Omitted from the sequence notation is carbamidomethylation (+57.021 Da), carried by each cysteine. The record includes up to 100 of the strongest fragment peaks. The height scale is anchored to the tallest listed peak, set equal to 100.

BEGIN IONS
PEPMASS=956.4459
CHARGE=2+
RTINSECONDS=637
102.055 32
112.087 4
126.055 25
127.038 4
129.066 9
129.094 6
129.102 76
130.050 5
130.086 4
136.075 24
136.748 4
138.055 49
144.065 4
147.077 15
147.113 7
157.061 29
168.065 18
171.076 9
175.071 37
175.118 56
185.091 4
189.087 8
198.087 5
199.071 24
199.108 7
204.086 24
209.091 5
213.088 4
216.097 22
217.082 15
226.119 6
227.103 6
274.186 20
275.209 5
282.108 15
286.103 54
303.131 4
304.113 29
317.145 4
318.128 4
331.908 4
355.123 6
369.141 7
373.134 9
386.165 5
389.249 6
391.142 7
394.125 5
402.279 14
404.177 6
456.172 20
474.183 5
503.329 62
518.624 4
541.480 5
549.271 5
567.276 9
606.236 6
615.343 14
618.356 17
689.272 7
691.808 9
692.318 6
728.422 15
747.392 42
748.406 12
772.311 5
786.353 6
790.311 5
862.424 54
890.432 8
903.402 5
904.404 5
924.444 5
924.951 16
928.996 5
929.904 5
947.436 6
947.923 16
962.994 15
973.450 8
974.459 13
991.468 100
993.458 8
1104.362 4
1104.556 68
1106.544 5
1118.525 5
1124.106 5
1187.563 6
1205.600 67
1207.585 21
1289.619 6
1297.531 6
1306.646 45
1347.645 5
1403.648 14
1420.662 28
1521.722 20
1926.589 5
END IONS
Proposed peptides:
* SSESTNTTIEDEDTKVR | firm, 99%
Mods: none
Monoisotopic mass: 1910.8705 Da
Mass error: +3.5 ppm
Bonds covered: 14 of 16
From protein: Calcium/calmodulin-dependent protein kinase type II subunit alpha (CAMK2A, Q9UQM7)
Residues: 330-346
Taxon: Homo sapiens
Measured neutral mass: 1910.877 Da
Stretches of unproven order: T5-N6
Peak labels:
y8: 991.468
y9: 1104.556
y10: 1205.600
y4: 503.329
y1: 175.118
b3-H2O: 286.103
y7: 862.424
y11: 1306.646
y6: 747.392
b2: 175.071
E immonium: 102.055
b3: 304.113
b2-H2O: 157.061
internal-SE-H2O: 199.071
internal-TN: 216.097
y2: 274.186
y13: 1521.722
y5: 618.356
precursor-NH3(2+): 947.923
a2: 147.077
internal-SE: 217.082
y3: 402.279
b4-H2O: 373.134
internal-ST-H2O: 171.076
y8-H2O: 973.450
internal-ST: 189.087
b4: 391.142
b7-H2O: 689.272
precursor-H2O(2+): 947.436
b6: 606.236
y11-NH3: 1289.619
internal-STNT: 404.177
b9-H2O isotope: 904.404
b5-H2O: 474.183
internal-TN-H2O: 198.087
b9-H2O: 903.402
internal-STN: 303.131
internal-TNT: 317.145
internal-EST: 318.128
R-NH3 immonium: 112.087

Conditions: The sample was obtained from Homo sapiens. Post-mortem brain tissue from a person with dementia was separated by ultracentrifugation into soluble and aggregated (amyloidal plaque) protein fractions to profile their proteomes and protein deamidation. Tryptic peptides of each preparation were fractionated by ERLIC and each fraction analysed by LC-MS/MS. Sample conditions: run type: fraction series; material: post-mortem brain tissue; clinical group: dementia; fraction: ERLIC fraction 12. Fragmentation was carried out by HCD.